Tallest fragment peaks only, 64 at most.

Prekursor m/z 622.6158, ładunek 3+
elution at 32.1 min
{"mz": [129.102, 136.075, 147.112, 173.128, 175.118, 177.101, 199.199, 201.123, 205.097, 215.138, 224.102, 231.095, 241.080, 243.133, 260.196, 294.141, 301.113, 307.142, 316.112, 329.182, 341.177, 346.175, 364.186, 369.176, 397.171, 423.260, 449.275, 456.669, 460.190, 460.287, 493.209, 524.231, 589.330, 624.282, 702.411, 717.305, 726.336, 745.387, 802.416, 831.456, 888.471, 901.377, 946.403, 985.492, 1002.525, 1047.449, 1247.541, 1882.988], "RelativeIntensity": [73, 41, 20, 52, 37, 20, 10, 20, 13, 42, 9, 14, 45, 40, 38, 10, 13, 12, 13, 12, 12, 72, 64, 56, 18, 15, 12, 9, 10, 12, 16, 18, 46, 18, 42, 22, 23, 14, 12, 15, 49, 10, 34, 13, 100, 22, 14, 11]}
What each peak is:
129.102	y1-H2O
147.112	y1
231.095	a2
241.080	b2-H2O
307.142	y2
316.112	b3
397.171	b4-H2O
493.209	y4
524.231	y9^2
624.282	y11^2
717.305	y6
726.336	y13^2
946.403	y8
1047.449	y9
Ranked matches: {"EEGVGFSLTTQSHGEC(cam)K": "confident"}
Precursor mass error: -0.3 ppm; Intensity explained: 27%; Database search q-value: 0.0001; Protein match: Nuclear factor NF7 (TGGT1_248810, S7V0H2); Species: Toxoplasma gondii; Observed mass: 1864.826 Da; Residues whose order the peaks leave open: E1-G3, G5-F6, S7-L8, T10-Q11, S12-H13, G14-E15

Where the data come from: The sample under study is from Toxoplasma gondii GT1. Digest: trypsin. Data were collected on Q Exactive Plus.